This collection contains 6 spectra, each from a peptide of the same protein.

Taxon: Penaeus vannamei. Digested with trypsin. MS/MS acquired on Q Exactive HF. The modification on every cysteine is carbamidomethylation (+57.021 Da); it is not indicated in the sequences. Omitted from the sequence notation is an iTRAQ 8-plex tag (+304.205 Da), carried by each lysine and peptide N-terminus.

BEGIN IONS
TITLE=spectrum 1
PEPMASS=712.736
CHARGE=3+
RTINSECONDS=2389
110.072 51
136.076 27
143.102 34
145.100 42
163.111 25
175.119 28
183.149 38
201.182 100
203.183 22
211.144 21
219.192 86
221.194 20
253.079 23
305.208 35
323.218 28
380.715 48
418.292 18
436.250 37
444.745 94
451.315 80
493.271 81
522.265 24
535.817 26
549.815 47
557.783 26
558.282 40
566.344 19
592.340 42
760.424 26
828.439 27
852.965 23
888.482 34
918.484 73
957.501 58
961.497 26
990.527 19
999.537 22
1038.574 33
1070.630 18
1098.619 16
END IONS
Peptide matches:
1) RSPDQPLPIFDDK (99%)
Peak annotations: [(380.72, "b4^2"), (444.75, "b5^2"), (451.32, "y1"), (493.27, "b6^2"), (549.82, "b7^2"), (566.34, "y2"), (760.42, "b4"), (828.44, "y4"), (888.48, "b5"), (1038.57, "y6"), (1070.63, "a7"), (1098.62, "b7")]

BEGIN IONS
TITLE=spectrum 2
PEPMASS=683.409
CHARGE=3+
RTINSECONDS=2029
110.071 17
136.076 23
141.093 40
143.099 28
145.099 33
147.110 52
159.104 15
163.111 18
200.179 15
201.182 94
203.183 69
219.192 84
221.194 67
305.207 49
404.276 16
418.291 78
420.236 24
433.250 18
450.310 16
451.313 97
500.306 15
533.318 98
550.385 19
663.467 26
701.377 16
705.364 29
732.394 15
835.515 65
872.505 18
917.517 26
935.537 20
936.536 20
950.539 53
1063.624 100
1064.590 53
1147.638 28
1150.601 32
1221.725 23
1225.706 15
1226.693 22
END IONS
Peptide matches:
1) DKFLQEEVK (98%)
Peak annotations: [(420.24, "b1"), (451.31, "y1"), (500.31, "b3^2"), (550.39, "y2"), (835.52, "b2-NH3"), (936.54, "y5")]

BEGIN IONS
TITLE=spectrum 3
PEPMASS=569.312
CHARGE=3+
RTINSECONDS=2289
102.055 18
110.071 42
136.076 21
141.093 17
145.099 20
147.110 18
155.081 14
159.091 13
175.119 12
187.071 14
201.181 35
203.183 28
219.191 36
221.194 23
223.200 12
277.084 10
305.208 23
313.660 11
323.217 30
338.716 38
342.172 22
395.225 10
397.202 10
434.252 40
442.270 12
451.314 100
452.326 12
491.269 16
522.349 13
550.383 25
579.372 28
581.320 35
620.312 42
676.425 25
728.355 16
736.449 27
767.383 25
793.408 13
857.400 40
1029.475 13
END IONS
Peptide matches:
1) EFM(+15.99)ELGEVK (99%)
Peak annotations: [(102.06, "imm E"), (434.25, "b1"), (451.31, "y1"), (550.38, "y2"), (581.32, "b2"), (728.36, "b3"), (736.45, "y4"), (857.40, "b4")]

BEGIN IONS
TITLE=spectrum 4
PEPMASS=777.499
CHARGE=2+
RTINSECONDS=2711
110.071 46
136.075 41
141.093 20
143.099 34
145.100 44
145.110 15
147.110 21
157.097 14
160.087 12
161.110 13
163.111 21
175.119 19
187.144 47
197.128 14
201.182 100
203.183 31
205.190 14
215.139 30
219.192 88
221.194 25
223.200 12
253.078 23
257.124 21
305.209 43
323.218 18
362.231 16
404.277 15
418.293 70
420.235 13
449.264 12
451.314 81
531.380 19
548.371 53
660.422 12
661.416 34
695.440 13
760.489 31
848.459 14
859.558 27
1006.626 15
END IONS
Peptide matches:
1) GSVLVVFPK (99%)
Peak annotations: [(362.23, "b1"), (449.26, "b2"), (451.31, "y1"), (548.37, "y2"), (661.42, "b4"), (695.44, "y3"), (760.49, "b5"), (859.56, "b6"), (1006.63, "b7")]

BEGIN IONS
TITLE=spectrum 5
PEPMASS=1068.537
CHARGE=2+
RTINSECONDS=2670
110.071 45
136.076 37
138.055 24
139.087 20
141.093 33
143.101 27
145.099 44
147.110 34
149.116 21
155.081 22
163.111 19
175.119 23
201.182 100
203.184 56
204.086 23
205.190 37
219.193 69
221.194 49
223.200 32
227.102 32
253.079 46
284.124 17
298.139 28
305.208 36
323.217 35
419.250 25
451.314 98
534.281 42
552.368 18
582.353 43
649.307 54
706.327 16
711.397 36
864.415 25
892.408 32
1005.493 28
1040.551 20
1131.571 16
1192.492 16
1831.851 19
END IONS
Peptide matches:
1) NDDGWISMETMTK (99%)
Peak annotations: [(419.25, "b1"), (451.31, "y1"), (534.28, "b2"), (552.37, "y2"), (649.31, "b3"), (706.33, "b4"), (864.42, "a5"), (892.41, "b5"), (1005.49, "b6"), (1131.57, "y7")]

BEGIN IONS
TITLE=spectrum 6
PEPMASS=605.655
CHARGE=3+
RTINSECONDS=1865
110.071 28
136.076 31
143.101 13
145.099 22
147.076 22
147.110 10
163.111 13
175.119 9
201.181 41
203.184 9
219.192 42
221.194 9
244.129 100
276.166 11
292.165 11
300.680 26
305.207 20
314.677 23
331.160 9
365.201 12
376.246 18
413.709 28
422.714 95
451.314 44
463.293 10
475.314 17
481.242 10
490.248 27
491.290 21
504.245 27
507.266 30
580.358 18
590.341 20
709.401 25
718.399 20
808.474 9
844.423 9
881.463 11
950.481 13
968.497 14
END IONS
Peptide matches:
1) WHTDYVEEK (99%)
Peak annotations: [(110.07, "imm H"), (136.08, "imm Y"), (314.68, "b2^2"), (365.20, "b3^2"), (413.71, "b4-H2O^2"), (422.71, "b4^2"), (451.31, "y1"), (463.29, "a1"), (491.29, "b1"), (504.25, "b5^2"), (580.36, "y2"), (709.40, "y3"), (808.47, "y4"), (844.42, "b4")]

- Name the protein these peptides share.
  Putative la protein-like (C7M84_008248, A0A3R7R0A4).

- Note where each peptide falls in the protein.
  DKFLQEEVK (41-49), NDDGWISMETMTK (50-62), RSPDQPLPIFDDK (99-111), GSVLVVFPK (167-175), EFMELGEVK (181-189), WHTDYVEEK (199-207).

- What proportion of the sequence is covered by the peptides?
  covered=62; length=335 residues; coverage=19%